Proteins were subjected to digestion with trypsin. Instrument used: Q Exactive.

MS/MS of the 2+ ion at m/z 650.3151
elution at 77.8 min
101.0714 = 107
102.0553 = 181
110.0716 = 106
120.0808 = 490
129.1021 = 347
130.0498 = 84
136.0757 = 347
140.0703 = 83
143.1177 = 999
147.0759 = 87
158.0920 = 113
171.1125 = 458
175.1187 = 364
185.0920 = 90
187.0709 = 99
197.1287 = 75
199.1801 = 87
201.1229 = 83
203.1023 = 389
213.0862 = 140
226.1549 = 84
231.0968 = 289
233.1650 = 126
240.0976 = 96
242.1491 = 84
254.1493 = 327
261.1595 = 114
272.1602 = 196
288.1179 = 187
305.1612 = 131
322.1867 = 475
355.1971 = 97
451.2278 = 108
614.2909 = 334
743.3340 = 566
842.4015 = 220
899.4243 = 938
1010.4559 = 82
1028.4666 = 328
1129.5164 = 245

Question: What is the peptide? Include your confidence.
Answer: GLTEGVEYEFR
Estimated probability: 99%

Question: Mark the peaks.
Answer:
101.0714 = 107 [unknown]
102.0553 = 181 [E immonium]
110.0716 = 106 [unknown]
120.0808 = 490 [F immonium]
129.1021 = 347 [unknown]
130.0498 = 84 [unknown]
136.0757 = 347 [Y immonium]
140.0703 = 83 [unknown]
143.1177 = 999 [a2]
147.0759 = 87 [unknown]
158.0920 = 113 [y1-NH3]
171.1125 = 458 [b2]
175.1187 = 364 [y1]
185.0920 = 90 [unknown]
187.0709 = 99 [EG internal]
197.1287 = 75 [unknown]
199.1801 = 87 [unknown]
201.1229 = 83 [unknown]
203.1023 = 389 [TE-CO internal]
213.0862 = 140 [TE-H2O internal]
226.1549 = 84 [unknown]
231.0968 = 289 [TE internal]
233.1650 = 126 [unknown]
240.0976 = 96 [unknown]
242.1491 = 84 [unknown]
254.1493 = 327 [b3-H2O]
261.1595 = 114 [unknown]
272.1602 = 196 [b3]
288.1179 = 187 [TEG internal]
305.1612 = 131 [y2-NH3]
322.1867 = 475 [y2]
355.1971 = 97 [unknown]
451.2278 = 108 [y3]
614.2909 = 334 [y4]
743.3340 = 566 [y5]
842.4015 = 220 [y6]
899.4243 = 938 [y7]
1010.4559 = 82 [y8-H2O]
1028.4666 = 328 [y8]
1129.5164 = 245 [y9]

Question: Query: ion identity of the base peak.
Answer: m/z 143.1177, ion a2, the first 2 residues (GL), charge 1+, minus CO.

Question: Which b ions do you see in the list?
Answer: b2 and b3.